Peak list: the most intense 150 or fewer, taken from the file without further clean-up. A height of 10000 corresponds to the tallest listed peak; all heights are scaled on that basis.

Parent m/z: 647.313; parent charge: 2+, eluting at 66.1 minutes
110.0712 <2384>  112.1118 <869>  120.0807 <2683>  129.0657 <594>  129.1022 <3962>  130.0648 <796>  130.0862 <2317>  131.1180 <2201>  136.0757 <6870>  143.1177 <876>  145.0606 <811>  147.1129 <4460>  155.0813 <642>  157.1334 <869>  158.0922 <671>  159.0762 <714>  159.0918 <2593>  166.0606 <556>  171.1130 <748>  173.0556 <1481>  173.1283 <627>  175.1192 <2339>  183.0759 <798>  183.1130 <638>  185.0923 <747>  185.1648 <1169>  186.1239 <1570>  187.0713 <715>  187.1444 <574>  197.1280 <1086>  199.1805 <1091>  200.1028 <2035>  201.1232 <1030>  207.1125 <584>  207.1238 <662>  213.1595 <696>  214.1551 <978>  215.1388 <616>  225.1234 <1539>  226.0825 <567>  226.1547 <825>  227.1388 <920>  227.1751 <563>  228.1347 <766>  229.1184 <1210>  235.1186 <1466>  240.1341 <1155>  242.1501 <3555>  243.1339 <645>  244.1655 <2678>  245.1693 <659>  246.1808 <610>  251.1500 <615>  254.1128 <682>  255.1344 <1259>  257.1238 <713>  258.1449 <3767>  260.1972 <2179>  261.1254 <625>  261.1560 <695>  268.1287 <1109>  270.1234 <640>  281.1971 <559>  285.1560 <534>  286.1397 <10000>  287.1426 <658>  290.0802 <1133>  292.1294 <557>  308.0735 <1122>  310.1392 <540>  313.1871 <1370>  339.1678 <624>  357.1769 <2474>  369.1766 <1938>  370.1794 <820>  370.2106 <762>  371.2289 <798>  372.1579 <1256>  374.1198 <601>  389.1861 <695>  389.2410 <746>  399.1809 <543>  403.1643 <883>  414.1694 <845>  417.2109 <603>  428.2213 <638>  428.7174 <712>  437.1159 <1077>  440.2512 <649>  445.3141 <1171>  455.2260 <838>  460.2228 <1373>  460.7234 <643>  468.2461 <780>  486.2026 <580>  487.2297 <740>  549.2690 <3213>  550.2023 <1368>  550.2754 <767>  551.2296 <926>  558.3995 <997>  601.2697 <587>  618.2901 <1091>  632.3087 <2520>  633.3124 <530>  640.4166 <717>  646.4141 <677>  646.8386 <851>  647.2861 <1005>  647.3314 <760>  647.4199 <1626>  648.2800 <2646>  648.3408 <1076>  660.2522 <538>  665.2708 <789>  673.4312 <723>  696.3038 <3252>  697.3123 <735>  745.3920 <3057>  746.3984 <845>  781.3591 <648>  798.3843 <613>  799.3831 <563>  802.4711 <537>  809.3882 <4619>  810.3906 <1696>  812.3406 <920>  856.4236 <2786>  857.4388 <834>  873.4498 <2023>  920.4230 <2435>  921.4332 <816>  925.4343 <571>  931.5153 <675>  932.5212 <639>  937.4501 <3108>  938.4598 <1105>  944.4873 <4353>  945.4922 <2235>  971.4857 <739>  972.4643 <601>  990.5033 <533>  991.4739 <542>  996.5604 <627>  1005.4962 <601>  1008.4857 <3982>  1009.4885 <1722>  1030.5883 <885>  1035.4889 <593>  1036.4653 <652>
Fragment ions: 147.1129 is y1 | 260.1972 is y2 | 389.2410 is y3 | 549.2690 is y4 | 696.3038 is y5 | 809.3882 is y6 | 937.4501 is y7 | 1008.4857 is y8 | 173.0556 is b2 | 286.1397 is b3 | 357.1769 is b4 | 129.1022 is y1-18 | 130.0862 is y1-17 | 371.2289 is y3-18 | 632.3087 is y5-64 | 745.3920 is y6-64 | 873.4498 is y7-64 | 920.4230 is y7-17 | 460.2228 is y7-18^2 | 944.4873 is y8-64 | 268.1287 is b3-18 | 339.1678 is b4-18 | 145.0606 is a2 | 258.1449 is a3 | 242.1501 is internal GLA | 313.1871 is internal LAQ | 370.2106 is internal GLAQ | 389.1861 is internal QLM[Oxidation] | 403.1643 is internal C[Carbamidomethyl]EL | 437.1159 is internal M[Oxidation]C[Carbamidomethyl]E | 550.2023 is internal LM[Oxidation]C[Carbamidomethyl]E | 287.1426 is b3 isotope | 460.7234 is y7-18^2 isotope | 550.2754 is y4 isotope | 633.3124 is y5-64 isotope | 697.3123 is y5 isotope | 746.3984 is y6-64 isotope | 810.3906 is y6 isotope | 921.4332 is y7-17 isotope | 938.4598 is y7 isotope | 945.4922 is y8-64 isotope | 1009.4885 is y8 isotope
Peptide: DGLAQLM[Oxidation]C[Carbamidomethyl]ELK
Probability: 0.99
Modified residues: oxidation on M7 and carbamidomethylation on C8
Formula: C53H92N14O19S2
Theoretical neutral mass: 1292.6105 Da
Taxon: Homo sapiens
Measured neutral mass: 1292.611 Da
Residues the ladder does not order: D1-G2

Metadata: Sample species: Homo sapiens. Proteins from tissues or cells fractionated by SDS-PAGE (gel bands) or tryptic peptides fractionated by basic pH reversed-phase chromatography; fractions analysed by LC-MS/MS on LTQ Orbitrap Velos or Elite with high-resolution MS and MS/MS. Conditions of this sample: clinical group: histologically normal; time: adult; material: CD8+ T cells; extract: SDS-PAGE gel protein fractionation; method: gel fractionation, LTQ Orbitrap Elite; fraction: 13. The sample was digested using trypsin. The experiment used HCD for fragmentation.